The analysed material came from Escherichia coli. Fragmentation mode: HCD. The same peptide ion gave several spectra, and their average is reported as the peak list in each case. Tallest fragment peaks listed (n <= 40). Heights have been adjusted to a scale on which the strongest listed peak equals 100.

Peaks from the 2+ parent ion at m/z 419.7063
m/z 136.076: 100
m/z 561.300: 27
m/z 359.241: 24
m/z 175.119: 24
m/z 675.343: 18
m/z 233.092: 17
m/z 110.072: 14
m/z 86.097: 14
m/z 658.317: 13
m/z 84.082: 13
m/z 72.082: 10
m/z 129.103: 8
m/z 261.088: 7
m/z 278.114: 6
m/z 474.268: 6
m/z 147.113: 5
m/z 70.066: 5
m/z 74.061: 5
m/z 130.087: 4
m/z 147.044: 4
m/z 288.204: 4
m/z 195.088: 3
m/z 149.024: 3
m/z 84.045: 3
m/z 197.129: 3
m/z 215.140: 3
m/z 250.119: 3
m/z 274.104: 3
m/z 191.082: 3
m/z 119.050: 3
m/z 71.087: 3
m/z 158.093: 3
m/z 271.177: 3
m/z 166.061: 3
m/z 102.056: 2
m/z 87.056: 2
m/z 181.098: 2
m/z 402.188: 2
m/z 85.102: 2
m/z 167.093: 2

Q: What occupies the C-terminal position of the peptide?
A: That is arginine (R).

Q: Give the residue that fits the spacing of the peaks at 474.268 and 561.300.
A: Delta = 87.032; match: serine (S) (residue mass 87.032).

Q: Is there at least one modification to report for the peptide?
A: Nope.

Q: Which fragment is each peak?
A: y1 175.12; y2 288.20; y3 359.24; y4 474.27; y5 561.30; y6 675.34; b2 278.11; y1-NH3 158.09; y2-NH3 271.18; y6-NH3 658.32; b2-NH3 261.09; a2 250.12; int(SDA) 274.10; Imm-L/I 86.10; Imm-N 87.06; Imm-Y 136.08

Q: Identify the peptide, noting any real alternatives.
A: YNSDALR (99%)

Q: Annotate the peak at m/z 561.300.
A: Ion: y5. m/z: 561.300. Corresponds to the last 5 residues (SDALR), charge 1+.

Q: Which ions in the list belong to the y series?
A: y1, y2, y3, y4, y5 and y6.

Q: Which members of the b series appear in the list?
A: b2.